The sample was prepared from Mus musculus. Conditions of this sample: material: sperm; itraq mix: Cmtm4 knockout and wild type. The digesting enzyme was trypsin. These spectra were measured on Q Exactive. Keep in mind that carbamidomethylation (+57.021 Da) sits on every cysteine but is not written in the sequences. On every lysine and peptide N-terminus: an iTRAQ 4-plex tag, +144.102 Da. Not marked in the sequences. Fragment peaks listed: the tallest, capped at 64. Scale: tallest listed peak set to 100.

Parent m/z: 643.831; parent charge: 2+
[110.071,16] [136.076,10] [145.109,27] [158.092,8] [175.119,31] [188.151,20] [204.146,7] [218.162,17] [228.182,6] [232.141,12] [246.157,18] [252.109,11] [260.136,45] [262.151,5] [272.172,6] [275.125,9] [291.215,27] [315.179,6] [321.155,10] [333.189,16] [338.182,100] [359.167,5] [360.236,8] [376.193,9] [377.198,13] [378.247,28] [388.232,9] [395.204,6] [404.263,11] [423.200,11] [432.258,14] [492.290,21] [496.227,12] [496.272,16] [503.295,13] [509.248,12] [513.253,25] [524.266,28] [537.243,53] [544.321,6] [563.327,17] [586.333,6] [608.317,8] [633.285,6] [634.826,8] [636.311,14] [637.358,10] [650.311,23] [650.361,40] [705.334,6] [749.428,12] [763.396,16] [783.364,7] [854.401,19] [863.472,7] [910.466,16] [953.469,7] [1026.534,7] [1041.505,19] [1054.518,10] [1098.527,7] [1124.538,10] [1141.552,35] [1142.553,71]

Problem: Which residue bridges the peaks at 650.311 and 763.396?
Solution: Here the gap is 113.085, a match for leucine or isoleucine (L/I) with its residue mass of 113.084.

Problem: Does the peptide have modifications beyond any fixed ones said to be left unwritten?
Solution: None.

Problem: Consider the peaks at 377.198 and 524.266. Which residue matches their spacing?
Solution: The separation is 147.068, consistent with phenylalanine (F) at residue mass 147.068.

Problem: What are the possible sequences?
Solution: TMFLHHNSR
Estimated confidence: high, 99%

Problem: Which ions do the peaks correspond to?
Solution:
| m/z | ion |
|---|---|
| 110.071 | imm H |
| 145.109 | cleaved tag |
| 158.092 | y1-NH3 |
| 175.119 | y1 |
| 218.162 | a1 |
| 246.157 | b1 |
| 262.151 | y2 |
| 359.167 | y3-NH3 |
| 376.193 | y3 |
| 377.198 | b2 |
| 496.227 | y4-NH3 |
| 496.272 | a3 |
| 513.253 | y4 |
| 524.266 | b3 |
| 633.285 | y5-NH3 |
| 634.826 | parent-H2O++ |
| 650.311 | y5 |
| 763.396 | y6 |
| 910.466 | y7 |
| 1041.505 | y8 |

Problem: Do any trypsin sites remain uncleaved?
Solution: No, none.

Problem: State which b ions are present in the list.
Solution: b1, b2 and b3.

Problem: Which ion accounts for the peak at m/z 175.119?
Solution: The peak at m/z 175.119 is the ion y1, which here means the last residue (R), charge 1+.